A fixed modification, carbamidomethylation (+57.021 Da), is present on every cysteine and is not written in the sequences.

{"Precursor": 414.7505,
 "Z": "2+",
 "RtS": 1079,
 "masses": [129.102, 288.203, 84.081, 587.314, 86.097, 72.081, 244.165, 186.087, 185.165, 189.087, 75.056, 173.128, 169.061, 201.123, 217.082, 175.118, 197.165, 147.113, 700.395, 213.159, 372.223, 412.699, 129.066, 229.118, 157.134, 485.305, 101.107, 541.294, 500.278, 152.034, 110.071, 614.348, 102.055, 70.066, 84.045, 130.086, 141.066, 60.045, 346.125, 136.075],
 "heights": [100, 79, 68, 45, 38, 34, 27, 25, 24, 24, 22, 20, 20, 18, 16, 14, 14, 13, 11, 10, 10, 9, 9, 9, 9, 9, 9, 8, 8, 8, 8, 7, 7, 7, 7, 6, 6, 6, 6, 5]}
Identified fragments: 288.20 y2+, 84.08 imm(K-NH3), 587.31 y5+, 86.10 imm(L/I), 175.12 y1+, 700.40 y6+, 101.11 a1+, 541.29 b5+, 500.28 y4+, 70.07 imm(P), 60.05 imm(S)
Plausible peptides: {"KISPDIR": "99%"}
Precursor error: -0.1 ppm; Intensity explained: 38%; Observed mass: 827.486 Da; Order taken from the database: P4-D5

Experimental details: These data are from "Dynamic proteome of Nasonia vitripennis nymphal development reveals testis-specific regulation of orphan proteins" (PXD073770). organism=Nasonia vitripennis. Digested with trypsin. Instrument of acquisition: Q Exactive HF.